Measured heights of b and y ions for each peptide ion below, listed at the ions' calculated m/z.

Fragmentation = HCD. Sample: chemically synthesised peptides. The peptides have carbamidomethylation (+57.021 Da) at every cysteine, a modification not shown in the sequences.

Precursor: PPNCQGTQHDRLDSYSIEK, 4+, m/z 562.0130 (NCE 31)
147.113 69 y_1+
276.155 23 y_2+
454.893 23 y_11+++
476.271 15 y_4+
507.228 31 b_13+++
531.262 15 y_13+++
536.239 8 b_14+++
550.269 15 y_14+++
555.793 8 y_9++
613.307 31 y_10++
619.604 38 b_16+++
639.335 8 y_5+
681.836 85 y_11++
684.313 15 y_17+++
716.664 100 y_18+++
726.367 23 y_6+
745.865 31 y_12++
760.339 15 b_13++
796.389 15 y_13++
803.855 15 b_14++
824.900 23 y_14++
883.373 15 b_8+
885.387 15 b_15++
888.929 8 y_15++
928.903 62 b_16++
968.945 15 y_16++
985.445 8 b_17++

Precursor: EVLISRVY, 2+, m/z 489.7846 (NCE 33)
182.081 12 y_1+
229.118 22 b_2+
281.150 2 y_2+
319.187 2 y_5++
342.202 5 b_3+
437.251 5 y_3+
524.283 100 y_4+
637.367 70 y_5+
698.420 2 b_6+
750.451 72 y_6+
849.519 1 y_7+

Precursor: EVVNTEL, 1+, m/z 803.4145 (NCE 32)
229.118 100 b_2+
261.145 16 y_2+
328.187 34 b_3+
362.192 22 y_3+
442.230 24 b_4+
476.235 11 y_4+
543.277 19 b_5+
575.304 8 y_5+
672.320 5 b_6+

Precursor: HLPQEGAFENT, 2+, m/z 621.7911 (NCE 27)
120.066 14 y_1+
234.108 38 y_2+
251.150 87 b_2+
331.666 7 b_6++
363.151 9 y_3+
367.185 10 b_7++
440.719 8 b_8++
476.262 14 b_4+
505.241 5 b_9++
510.219 8 y_4+
562.262 2 b_10++
605.304 14 b_5+
662.326 15 b_6+
733.363 99 b_7+
767.321 2 y_7+
880.431 73 b_8+
992.432 8 y_9+
1009.474 100 b_9+
1105.516 2 y_10+
1123.517 14 b_10+

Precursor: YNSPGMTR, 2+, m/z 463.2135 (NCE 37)
175.119 22 y_1+
276.167 7 y_2+
278.114 38 b_2+
281.144 24 y_5++
365.146 6 b_3+
407.207 10 y_3+
464.229 48 y_4+
561.281 100 y_5+
648.313 70 y_6+
762.356 30 y_7+

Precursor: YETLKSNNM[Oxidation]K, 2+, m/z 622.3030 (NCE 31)
147.113 23 y_1+
293.113 100 b_2+
294.148 15 y_2+
369.184 12 y_6++
394.161 61 b_3+
408.191 8 y_3+
476.250 93 y_8++
507.245 9 b_4+
522.234 9 y_4+
540.771 36 y_9++
609.266 67 y_5+
722.372 10 b_6+
737.361 55 y_6+
850.445 27 y_7+
950.458 12 b_8+
951.493 55 y_8+

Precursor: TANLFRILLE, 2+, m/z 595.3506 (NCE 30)
148.060 51 y_1+
173.092 60 b_2+
261.145 78 y_2+
287.135 46 b_3+
352.198 16 b_6++
374.229 3 y_3+
400.219 19 b_4+
408.740 15 b_7++
465.282 9 b_8++
487.313 1 y_4+
521.824 2 b_9++
547.287 1 b_5+
643.414 29 y_5+
703.389 20 b_6+
790.482 100 y_6+
816.473 45 b_7+
903.566 41 y_7+
929.557 94 b_8+
1017.609 96 y_8+
1042.641 26 b_9+
1088.646 6 y_9+

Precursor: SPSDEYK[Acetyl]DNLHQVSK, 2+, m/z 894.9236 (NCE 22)
185.092 12 b_2+
234.145 63 y_2+
333.213 68 y_3+
461.272 64 y_4+
516.194 16 b_5+
598.331 29 y_5+
679.257 21 b_6+
701.852 17 y_11++
759.365 19 y_12++
778.355 49 b_13++
802.881 100 y_13++
821.871 23 b_14++
825.458 62 y_7+
849.362 20 b_7+
851.408 67 y_14++
940.485 59 y_8+
964.389 56 b_8+
1110.590 65 y_9+
1273.654 28 y_10+
1328.575 19 b_11+
1456.634 24 b_12+
1555.702 66 b_13+

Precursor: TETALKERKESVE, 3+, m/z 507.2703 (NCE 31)
148.060 11 y_1+
231.098 21 b_2+
332.145 2 b_3+
502.772 3 y_8++
559.314 7 y_9++
594.833 15 y_10++
637.341 4 b_11++
645.357 100 y_11++
686.875 8 b_12++
709.878 16 y_12++
876.442 2 y_7+
1004.537 1 y_8+

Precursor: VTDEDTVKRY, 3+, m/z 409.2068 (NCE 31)
182.081 16 y_1+
201.123 22 b_2+
338.182 43 y_2+
391.214 25 y_6++
455.735 36 y_7++
466.277 75 y_3+
513.249 53 y_8++
563.772 39 y_9++
565.346 49 y_4+
666.393 96 y_5+
781.420 100 y_6+
910.463 71 y_7+
1025.490 17 y_8+

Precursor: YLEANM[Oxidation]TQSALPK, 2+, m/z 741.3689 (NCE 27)
147.113 4 y_1+
244.166 100 y_2+
277.155 55 b_2+
357.250 17 y_3+
406.197 25 b_3+
428.287 5 y_4+
446.234 1 y_8++
477.234 9 b_4+
503.255 6 y_9++
515.319 15 y_5+
538.774 3 y_10++
591.277 3 b_5+
603.295 10 y_11++
643.377 10 y_6+
659.837 8 y_12++
738.313 3 b_6+
744.425 21 y_7+
839.360 1 b_7+
891.460 12 y_8+
967.419 2 b_8+
1005.503 29 y_9+
1076.541 34 y_10+
1125.488 4 b_10+
1205.583 37 y_11+
1238.572 7 b_11+
1318.667 1 y_12+

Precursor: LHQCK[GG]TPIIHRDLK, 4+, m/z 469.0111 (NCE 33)
147.113 20 y_1+
251.150 53 b_2+
260.197 48 y_2+
331.206 10 y_8+++
334.696 6 y_5++
375.224 2 y_3+
379.209 24 b_3+
391.192 3 b_5++
391.238 13 y_6++
441.716 4 b_6++
447.780 11 y_7++
490.243 2 b_7++
496.306 100 y_8++
531.325 9 y_4+
538.616 1 b_12+++
539.240 12 b_4+
546.830 22 y_9++
668.384 35 y_5+
781.468 37 y_6+
882.425 2 b_6+
894.552 8 y_7+
991.605 7 y_8+